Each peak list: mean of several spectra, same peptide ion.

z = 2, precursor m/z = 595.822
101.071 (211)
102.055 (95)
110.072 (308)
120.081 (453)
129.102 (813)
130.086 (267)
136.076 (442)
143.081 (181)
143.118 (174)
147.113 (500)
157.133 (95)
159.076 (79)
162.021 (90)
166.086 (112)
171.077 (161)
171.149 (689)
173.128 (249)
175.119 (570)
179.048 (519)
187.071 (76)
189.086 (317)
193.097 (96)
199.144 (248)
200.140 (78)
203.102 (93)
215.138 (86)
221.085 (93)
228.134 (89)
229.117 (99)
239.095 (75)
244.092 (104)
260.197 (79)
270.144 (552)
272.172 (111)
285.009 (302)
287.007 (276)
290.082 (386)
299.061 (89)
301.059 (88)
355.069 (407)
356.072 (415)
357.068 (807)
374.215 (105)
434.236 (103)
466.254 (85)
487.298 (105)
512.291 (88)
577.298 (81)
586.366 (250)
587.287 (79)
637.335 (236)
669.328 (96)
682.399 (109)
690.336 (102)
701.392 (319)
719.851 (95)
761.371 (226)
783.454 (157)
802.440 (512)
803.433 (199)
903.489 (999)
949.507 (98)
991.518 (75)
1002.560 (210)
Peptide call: STVTTDVIAQR (0.99)
PTMs: none | Chemical formula: C49H87N15O19 | Source protein: Antigen 43 (flu, P39180) | Protein positions: 524-534
What each peak is: imm(Q) 101.071, b2-18 171.077, y1 175.119, b2 189.086, b3-18 270.144, y3 374.215, y4 487.298, y5 586.366, y6 701.392, y7 802.440, y7 iso1 803.433, y8 903.489, y9 1002.560

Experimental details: Derived from Escherichia coli. Fragmentation used: HCD.